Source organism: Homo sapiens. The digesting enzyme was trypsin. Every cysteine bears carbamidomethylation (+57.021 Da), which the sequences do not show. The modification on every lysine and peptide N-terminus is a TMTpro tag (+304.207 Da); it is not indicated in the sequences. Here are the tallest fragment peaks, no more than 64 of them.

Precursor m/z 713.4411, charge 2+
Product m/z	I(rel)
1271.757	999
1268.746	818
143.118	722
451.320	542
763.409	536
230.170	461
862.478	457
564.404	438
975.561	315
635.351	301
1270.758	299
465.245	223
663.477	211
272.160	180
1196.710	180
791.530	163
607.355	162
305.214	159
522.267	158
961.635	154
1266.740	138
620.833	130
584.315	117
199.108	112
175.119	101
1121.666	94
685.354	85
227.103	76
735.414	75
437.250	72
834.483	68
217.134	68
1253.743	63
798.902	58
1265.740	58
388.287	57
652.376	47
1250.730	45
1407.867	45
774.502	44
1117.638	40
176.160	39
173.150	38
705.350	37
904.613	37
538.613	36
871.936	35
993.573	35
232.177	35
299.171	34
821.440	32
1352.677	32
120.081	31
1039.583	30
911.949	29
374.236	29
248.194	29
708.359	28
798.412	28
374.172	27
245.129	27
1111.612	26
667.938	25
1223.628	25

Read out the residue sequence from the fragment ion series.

A neutral mass of 1424.868 Da follows from the precursor at m/z 713.4411 with charge 2+.

y series, read from the C-terminus, beginning at water plus a proton (19.018):
y1 451.320: +432.302 = K(+304.21)
y2 564.404: +113.084 = L/I
y3 663.477: +99.073 = V
y4 791.530: +128.053 = Q
y5 904.613: +113.083 = L/I
y6 961.635: +57.022 = G
Delta (MH+ - last y): 464.24 = C(+57.02) with the terminal +304.21

b series | from N-terminus | start H+ (1.007):
b1 465.245: +464.238 = C(+57.02) with the terminal +304.21
b2 522.267: +57.022 = G
b3 635.351: +113.084 = L/I
b4 763.409: +128.058 = Q
b5 862.478: +99.069 = V
b6 975.561: +113.083 = L/I
Step from the last b ion to MH+ less water: 432.30 = K(+304.21)

The peptide in the match is CGLQVLK, at 1424.867 Da by calculation. Telling L from I takes more than these masses.

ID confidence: 99%
Ion assignments: y1 +K at 451.320, y2 +L at 564.404, y3 +V at 663.477, y4 +Q at 791.530, y5 +L at 904.613, y6 +G at 961.635, b1 +C at 465.245, b2 +G at 522.267, b3 +L at 635.351, b4 +Q at 763.409, b5 +V at 862.478, b6 +L at 975.561, y4-NH3 at 774.502, a1 at 437.250, a3 at 607.355, a4 at 735.414, a5 at 834.483, int(GLQ) at 299.171, cleaved tag at 305.214